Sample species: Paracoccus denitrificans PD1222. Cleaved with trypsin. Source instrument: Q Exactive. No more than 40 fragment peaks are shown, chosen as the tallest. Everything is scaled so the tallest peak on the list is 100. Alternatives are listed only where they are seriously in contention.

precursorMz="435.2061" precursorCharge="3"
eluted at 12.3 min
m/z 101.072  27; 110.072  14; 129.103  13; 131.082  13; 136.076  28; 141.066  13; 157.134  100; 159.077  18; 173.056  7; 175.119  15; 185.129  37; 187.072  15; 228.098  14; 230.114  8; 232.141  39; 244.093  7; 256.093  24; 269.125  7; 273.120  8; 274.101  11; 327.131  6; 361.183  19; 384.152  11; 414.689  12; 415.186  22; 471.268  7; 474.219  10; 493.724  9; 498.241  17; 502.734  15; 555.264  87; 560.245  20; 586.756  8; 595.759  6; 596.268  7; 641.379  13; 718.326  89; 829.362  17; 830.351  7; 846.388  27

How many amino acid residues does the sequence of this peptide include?
Peptide length = 12 residues.

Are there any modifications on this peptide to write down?
The answer is no.

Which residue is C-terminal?
R (arginine).

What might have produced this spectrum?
{"LADGTQYGHEGR": "very strong"}

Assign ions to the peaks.
101.07 is imm. Q, 110.07 is imm. H, 131.08 is int. GT-CO, 136.08 is imm. Y, 141.07 is int. GT-H2O, 157.13 is a2, 159.08 is int. GT, 173.06 is int. DG, 175.12 is y1, 185.13 is b2, 187.07 is int. AD, 230.11 is int. TQ, 232.14 is y2, 244.09 is int. ADG, 256.09 is int. DGT-H2O, 274.10 is int. DGT, 361.18 is y3, 414.69 is y7-H2O²⁺, 415.19 is y7-NH3²⁺, 474.22 is y8²⁺, 493.72 is y9-H2O²⁺, 498.24 is y4, 502.73 is y9²⁺, 555.26 is y5, 560.25 is y10²⁺, 586.76 is y11-H2O²⁺, 595.76 is y11²⁺, 718.33 is y6, 829.36 is y7-NH3, 846.39 is y7

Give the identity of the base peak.
The peak at m/z 157.134 comes from a2, that is, the first 2 residues (LA), charge 1+, minus CO.

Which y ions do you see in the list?
y1, y2, y3, y4, y5, y6, y7, y8, y9, y10 and y11.